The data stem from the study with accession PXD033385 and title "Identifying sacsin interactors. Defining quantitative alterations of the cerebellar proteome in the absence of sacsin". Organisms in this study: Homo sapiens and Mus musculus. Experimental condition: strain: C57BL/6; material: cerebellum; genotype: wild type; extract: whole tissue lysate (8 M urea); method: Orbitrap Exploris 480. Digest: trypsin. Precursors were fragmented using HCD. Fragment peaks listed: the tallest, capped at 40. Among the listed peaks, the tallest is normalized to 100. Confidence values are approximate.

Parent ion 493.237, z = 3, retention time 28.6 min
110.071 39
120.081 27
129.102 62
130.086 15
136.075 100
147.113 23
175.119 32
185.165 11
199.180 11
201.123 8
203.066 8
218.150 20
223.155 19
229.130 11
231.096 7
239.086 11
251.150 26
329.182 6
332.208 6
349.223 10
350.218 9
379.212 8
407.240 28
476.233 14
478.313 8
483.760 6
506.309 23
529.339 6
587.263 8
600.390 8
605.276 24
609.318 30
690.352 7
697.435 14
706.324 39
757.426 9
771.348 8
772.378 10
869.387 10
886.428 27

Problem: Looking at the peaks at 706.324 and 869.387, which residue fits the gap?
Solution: The gap equals 163.063 and corresponds to tyrosine (Y), which has a residue mass of 163.063.

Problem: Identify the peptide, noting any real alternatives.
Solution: HLVGVCYTEEEAK
Chance of being right: 0.99

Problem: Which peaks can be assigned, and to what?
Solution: H immonium = 110.071, y1-H2O = 129.102, y1-NH3 = 130.086, Y immonium = 136.075, y1 = 147.113, y2-NH3 = 201.123, y2 = 218.150, a2 = 223.155, internal-TE = 231.096, b2 = 251.150, y3-H2O = 329.182, b3-H2O = 332.208, b3 = 350.218, b4 = 407.240, y4 = 476.233, a5 = 478.313, b5 = 506.309, y5-H2O = 587.263, y5 = 605.276, b6 = 609.318, y6 = 706.324, b7 = 772.378, y7 = 869.387

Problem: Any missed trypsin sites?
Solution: The peptide contains none.

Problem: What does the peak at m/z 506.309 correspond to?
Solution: The peak at m/z 506.309 is the ion b5, which here means the first 5 residues (HLVGV), charge 1+.

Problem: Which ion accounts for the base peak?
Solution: m/z 136.075 is identified as Y immonium, representing the immonium ion of tyrosine.